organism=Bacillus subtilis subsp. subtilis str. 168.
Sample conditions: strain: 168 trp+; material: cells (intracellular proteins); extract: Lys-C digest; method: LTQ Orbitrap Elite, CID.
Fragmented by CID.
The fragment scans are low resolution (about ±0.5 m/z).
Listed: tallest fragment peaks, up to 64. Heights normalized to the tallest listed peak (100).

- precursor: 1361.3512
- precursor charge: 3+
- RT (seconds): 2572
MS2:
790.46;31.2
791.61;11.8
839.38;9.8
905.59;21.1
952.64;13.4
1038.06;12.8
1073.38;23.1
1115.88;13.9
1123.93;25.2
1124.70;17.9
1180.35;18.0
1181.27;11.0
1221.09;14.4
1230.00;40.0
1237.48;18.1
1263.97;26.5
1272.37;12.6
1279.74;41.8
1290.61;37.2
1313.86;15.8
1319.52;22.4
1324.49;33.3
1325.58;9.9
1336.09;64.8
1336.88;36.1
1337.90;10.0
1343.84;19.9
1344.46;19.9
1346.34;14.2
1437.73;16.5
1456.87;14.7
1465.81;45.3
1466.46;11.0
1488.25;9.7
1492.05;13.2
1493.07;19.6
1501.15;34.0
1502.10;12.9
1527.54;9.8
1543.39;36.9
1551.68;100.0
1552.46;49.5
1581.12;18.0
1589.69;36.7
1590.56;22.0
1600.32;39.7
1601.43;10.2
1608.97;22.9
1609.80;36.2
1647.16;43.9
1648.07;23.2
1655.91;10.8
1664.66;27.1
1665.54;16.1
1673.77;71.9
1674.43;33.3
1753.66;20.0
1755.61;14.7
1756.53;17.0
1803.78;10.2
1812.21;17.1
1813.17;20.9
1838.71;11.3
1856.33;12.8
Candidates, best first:
1. ITGTSNYEDTAGSDIVVITAGIARKPGMSRDDLVSTNEK (prob. 90%)
PTMs: none | Elemental formula: C171H285N49O64S | Mass error: +1.1 ppm | Cleavages seen: 12 of 38 | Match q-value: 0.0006 | Protein match: Malate dehydrogenase (mdh, P49814) | Protein positions: 64-102 | Protein's organism: Bacillus subtilis | Observed mass: 4081.032 Da | Order taken from the database: I1-T4, N6-Y7, A11-D14, I15-V16, T19-D31, L33-K39
Interpreted peaks:
790.46 → y7
791.61 → y7 isotope
905.59 → y8
1123.93 → y21(2+)
1180.35 → y22(2+)
1230.00 → y23(2+)
1237.48 → y35(3+)
1336.09 → y25(2+)
1501.15 → y29(2+)
1551.68 → y30(2+)
1589.69 → b31(2+)
1608.97 → y31(2+)
1647.16 → b32(2+)
1673.77 → y32(2+)
1812.21 → y34(2+)